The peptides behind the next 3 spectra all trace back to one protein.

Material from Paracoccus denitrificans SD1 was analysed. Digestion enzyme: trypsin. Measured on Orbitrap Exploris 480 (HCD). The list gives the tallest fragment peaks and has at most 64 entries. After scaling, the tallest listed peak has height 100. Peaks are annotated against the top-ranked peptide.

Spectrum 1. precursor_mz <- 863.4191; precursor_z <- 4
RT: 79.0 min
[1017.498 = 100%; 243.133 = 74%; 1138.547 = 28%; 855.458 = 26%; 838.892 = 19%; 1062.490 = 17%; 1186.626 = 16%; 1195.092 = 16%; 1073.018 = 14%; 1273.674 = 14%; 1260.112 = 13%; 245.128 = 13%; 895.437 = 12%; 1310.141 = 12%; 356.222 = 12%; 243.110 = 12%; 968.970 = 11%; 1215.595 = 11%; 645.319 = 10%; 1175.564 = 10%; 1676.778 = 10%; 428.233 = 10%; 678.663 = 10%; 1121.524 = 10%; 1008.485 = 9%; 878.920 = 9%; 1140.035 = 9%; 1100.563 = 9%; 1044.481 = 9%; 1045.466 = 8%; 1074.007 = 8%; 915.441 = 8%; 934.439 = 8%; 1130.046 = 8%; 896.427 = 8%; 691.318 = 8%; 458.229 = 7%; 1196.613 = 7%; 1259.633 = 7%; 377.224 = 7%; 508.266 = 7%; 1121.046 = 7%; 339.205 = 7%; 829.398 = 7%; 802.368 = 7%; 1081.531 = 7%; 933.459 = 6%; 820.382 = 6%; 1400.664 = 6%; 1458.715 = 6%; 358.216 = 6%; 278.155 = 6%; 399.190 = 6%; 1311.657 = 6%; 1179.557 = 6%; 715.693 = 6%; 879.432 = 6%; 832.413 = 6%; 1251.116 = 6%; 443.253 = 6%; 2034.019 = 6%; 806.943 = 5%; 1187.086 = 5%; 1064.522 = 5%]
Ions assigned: y_2 278.155, y_3 377.224, y_4 508.266, y_5 645.319, y_7 855.458, y_7^2 428.233, y_10 1100.563, y_11 1215.595, y_13 1458.715, y_15 1676.778, y_15^2 838.892, y_16^2 895.437, y_17^2 968.970, y_18 2034.019, y_18^2 1017.498, y_18^3 678.663, y_19^2 1081.531, y_20^2 1138.547, y_21^2 1195.092, y_22^2 1259.633, y_23^2 1310.141, b_2 243.133, b_3 356.222, b_4 443.253, b_8 832.413, b_9 933.459, b_10 1062.490, b_11 1175.564, y_18-H2O^2 1008.485, y_19-NH3^2 1073.018, y_20-NH3^2 1130.046, y_22-NH3^2 1251.116, b_9-H2O 915.441, b_10-H2O 1044.481, b_10-NH3 1045.466, b_13-NH3 1400.664, int. NQ 243.110, int. PF 245.128, int. PFI 358.216, int. TEIN 458.229, int. PFISMD 691.318
Candidate sequences:
1. IELSSSSQTEINQPFISMDKDSGTPLHMVMK: 0.99

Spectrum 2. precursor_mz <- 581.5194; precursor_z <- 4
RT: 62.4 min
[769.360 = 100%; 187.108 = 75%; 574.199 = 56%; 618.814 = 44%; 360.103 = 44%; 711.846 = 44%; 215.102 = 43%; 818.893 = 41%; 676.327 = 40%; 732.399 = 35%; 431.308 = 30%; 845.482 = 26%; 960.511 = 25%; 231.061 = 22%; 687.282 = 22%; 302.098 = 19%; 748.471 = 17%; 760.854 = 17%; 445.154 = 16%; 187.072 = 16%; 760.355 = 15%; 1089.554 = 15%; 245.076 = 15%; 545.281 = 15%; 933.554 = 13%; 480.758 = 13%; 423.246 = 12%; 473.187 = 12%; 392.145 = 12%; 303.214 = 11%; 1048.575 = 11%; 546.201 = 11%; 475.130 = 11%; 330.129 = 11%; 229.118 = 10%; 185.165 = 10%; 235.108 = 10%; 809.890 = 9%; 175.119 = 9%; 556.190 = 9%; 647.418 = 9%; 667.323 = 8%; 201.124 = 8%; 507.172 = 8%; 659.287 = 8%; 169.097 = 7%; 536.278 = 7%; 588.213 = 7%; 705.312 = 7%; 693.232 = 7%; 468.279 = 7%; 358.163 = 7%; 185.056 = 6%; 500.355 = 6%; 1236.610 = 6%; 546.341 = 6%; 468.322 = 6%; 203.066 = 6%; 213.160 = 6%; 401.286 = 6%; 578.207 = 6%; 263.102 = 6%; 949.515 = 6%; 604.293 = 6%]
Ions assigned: y_2 303.214, y_3 431.308, y_4 546.341, y_6 732.399, y_7 845.482, y_7^2 423.246, y_8 960.511, y_8^2 480.758, y_9 1089.554, y_9^2 545.281, y_10 1236.610, y_10^2 618.814, y_11^2 676.327, y_12^2 711.846, y_13^2 769.360, y_14^2 818.893, b_2 215.102, b_3 330.129, b_4 445.154, b_5 574.199, b_6 687.282, y_9-H2O^2 536.278, y_11-H2O^2 667.323, y_13-H2O^2 760.355, y_14-H2O^2 809.890, b_5-H2O 556.190, a_2 187.108, a_5 546.201, a_6 659.287, int. IV-CO 185.165, int. DA 187.072, int. DL-CO 201.124, int. DD-CO 203.066, int. IV 213.160, int. DL 229.118, int. DD 231.061, int. DF-CO 235.108, int. DE 245.076, int. DF 263.102, int. DAD 302.098, int. DEI 358.163, int. DDE 360.103, int. DFE 392.145, int. DDEI 473.187, int. DFED 507.172, y_13-H2O^2 13C 760.854
Candidate sequences:
1. DVDDEIVDADFEDLGEDKRK: 0.99

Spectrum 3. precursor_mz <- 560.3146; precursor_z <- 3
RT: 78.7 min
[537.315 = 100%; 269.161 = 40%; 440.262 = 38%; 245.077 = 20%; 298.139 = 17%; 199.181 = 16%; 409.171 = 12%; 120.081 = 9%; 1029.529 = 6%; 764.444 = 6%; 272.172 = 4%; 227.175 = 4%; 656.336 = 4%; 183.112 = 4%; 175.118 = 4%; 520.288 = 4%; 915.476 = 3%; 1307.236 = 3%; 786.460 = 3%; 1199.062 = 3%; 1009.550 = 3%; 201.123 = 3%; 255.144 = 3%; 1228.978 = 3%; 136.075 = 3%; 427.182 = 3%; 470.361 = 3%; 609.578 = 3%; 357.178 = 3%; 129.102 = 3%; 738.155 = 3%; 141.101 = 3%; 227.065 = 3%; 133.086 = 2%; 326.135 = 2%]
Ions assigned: y_1 175.118, y_2 272.172, y_4 440.262, y_5 537.315, y_5^2 269.161, y_7 764.444, b_2 227.175, b_7 786.460, b_9 1029.529, y_2-NH3 255.144, y_5-NH3 520.288, b_6-NH3 656.336, a_2 199.181, int. NLE 357.178, imm(F) 120.081
Candidate sequences:
1. LLGQFNLENIPPAPR: 0.99

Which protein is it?
Chaperone protein DnaK (dnaK, A1B4E9).

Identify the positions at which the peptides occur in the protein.
IELSSSSQTEINQPFISMDKDSGTPLHMVMK (265-295), LLGQFNLENIPPAPR (449-463), DVDDEIVDADFEDLGEDKRK (619-638).

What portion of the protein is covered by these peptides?
Of 638 residues, they cover 66 (10%).